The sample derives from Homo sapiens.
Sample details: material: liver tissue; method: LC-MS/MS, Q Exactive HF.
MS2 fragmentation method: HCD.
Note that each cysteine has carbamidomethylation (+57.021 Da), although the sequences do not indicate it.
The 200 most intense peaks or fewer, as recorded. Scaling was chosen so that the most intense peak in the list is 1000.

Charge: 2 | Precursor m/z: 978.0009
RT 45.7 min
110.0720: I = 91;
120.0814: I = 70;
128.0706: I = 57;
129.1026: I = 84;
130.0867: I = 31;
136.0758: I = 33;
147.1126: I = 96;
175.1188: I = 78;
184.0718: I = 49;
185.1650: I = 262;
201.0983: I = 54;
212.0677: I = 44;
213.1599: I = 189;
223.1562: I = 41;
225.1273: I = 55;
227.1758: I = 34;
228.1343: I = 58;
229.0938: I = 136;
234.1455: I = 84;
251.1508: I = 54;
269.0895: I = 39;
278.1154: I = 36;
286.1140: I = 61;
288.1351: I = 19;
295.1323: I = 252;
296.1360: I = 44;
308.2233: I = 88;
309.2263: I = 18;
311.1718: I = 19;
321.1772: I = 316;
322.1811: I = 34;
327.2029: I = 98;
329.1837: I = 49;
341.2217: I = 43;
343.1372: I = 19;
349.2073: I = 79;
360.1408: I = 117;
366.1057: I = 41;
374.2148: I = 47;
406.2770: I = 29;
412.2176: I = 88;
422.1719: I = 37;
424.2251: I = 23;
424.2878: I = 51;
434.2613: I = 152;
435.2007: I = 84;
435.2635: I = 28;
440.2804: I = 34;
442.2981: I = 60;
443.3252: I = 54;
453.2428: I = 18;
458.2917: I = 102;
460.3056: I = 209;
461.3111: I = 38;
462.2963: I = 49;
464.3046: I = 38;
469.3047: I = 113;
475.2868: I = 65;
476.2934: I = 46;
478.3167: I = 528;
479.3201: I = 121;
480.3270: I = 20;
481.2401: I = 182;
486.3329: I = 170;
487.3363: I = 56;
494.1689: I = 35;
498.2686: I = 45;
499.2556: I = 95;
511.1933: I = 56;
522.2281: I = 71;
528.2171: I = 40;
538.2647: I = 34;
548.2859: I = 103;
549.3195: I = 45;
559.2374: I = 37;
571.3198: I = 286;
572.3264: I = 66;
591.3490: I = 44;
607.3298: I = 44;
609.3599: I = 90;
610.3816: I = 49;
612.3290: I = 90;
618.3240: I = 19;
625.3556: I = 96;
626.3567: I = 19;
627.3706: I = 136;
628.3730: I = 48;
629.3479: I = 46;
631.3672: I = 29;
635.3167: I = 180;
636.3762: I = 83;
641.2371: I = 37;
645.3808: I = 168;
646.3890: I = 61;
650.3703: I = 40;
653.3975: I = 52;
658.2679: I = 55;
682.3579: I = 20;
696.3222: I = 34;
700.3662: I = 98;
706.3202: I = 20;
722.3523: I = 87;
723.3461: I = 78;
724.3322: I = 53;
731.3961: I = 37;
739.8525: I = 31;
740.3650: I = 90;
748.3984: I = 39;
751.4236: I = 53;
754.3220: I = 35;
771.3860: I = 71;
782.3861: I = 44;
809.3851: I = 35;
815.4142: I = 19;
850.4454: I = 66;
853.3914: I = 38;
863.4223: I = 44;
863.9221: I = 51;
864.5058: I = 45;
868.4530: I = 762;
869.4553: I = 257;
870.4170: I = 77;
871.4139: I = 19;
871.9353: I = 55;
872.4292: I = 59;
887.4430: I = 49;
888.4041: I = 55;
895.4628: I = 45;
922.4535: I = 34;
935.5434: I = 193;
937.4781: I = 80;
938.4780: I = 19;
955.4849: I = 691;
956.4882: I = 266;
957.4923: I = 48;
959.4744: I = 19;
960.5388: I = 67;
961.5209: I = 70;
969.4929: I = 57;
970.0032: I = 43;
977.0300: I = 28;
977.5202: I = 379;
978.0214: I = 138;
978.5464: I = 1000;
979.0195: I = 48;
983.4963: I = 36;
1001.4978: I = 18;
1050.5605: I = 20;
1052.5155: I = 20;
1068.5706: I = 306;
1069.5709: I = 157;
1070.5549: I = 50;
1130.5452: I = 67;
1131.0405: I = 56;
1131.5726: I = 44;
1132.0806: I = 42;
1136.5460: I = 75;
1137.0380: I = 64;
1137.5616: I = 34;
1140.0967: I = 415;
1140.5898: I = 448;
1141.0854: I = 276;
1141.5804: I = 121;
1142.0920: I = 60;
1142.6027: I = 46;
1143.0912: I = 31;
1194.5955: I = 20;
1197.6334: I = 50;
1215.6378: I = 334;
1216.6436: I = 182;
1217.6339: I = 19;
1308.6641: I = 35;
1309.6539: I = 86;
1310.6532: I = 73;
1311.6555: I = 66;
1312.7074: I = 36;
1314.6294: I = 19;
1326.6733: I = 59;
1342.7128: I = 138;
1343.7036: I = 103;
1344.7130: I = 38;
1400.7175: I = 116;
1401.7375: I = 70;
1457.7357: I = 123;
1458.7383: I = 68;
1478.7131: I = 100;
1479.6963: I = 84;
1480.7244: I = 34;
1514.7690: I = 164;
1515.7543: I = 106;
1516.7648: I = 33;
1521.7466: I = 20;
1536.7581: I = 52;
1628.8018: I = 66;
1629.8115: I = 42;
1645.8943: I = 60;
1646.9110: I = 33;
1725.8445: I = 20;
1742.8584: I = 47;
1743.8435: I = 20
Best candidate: LVNNGGGQFLSPAEHISSK
Posterior probability: 99%
Mods: none
Molecular formula: C85H135N25O28
Calculated monoisotopic mass: 1953.9908 Da
Backbone bonds with an ion: 15 of 18
Taxon: Homo sapiens
Precursor neutral mass: 1953.987 Da
Peak annotations:
110.0720	H immonium
120.0814	F immonium
129.1026	y1-H2O
130.0867	y1-NH3
147.1126	y1
185.1650	a2
201.0983	internal NN-CO
213.1599	b2
223.1562	internal HI-CO
229.0938	internal NN
234.1455	y2
251.1508	internal HI
286.1140	internal NNG
321.1772	y3
322.1811	y3 isotope
327.2029	b3
343.1372	internal NNGG
424.2251	b4-NH3
434.2613	y4
435.2007	internal PAEH
435.2635	y4 isotope
481.2401	b5-NH3
498.2686	b5
538.2647	b6-NH3
548.2859	internal PAEHI
571.3198	y5
572.3264	y5 isotope
635.3167	internal PAEHIS
682.3579	y6-H2O
700.3662	y6
722.3523	b8-H2O
723.3461	b8-NH3
740.3650	b8
850.4454	y8-H2O
863.4223	y17-NH3++
863.9221	y17-NH3++ isotope
868.4530	y8
869.4553	y8 isotope
870.4170	b9-NH3
871.4139	b9-NH3 isotope
871.9353	y17++
872.4292	y17++ isotope
887.4430	b9
937.4781	y9-H2O
938.4780	y9-H2O isotope
955.4849	y9
956.4882	y9 isotope
957.4923	y9 2nd isotope
969.4929	prec-NH3++
970.0032	prec-NH3++ isotope
983.4963	b10-NH3
1050.5605	y10-H2O
1068.5706	y10
1069.5709	y10 isotope
1197.6334	y11-H2O
1215.6378	y11
1216.6436	y11 isotope
1326.6733	y12-NH3
1400.7175	y13
1457.7357	y14
1458.7383	y14 isotope
1514.7690	y15
1521.7466	b15
1628.8018	y16
1629.8115	y16 isotope
1742.8584	y17